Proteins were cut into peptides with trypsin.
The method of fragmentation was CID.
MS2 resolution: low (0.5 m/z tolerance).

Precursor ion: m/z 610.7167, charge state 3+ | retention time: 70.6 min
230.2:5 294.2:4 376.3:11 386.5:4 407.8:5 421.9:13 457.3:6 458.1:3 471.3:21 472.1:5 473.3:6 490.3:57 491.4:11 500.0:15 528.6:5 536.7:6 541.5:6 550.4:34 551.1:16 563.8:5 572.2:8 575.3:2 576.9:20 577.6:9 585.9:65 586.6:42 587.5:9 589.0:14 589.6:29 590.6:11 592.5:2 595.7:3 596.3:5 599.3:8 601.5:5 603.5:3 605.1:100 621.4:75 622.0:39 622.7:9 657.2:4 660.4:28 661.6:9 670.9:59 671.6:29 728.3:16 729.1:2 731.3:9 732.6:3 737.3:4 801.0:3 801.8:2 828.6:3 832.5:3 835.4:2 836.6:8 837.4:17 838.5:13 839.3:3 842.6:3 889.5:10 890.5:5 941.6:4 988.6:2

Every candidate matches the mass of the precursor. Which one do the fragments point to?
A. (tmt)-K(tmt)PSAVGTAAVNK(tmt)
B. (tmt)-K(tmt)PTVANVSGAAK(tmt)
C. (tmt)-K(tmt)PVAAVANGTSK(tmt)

A
Match counts for b and y ions: 22 for A, 8 for B and 7 for C.

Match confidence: 99%
Interpreted peaks:
mz,ion
294.2,b1^2
376.3,y1
421.9,b4^2
471.3,b5^2
473.3,y2-NH3
490.3,y2
491.4,y2+i
500.0,b6^2
550.4,b7^2
576.9,b8-H2O^2
585.9,b8^2
605.1,precursor-H2O^3
621.4,b9^2
622.7,y11^2
660.4,y4
661.6,y4+i
670.9,b10^2
728.3,b11^2
731.3,y5
832.5,y6
842.6,b4
889.5,y7
890.5,y7+i
941.6,b5
988.6,y8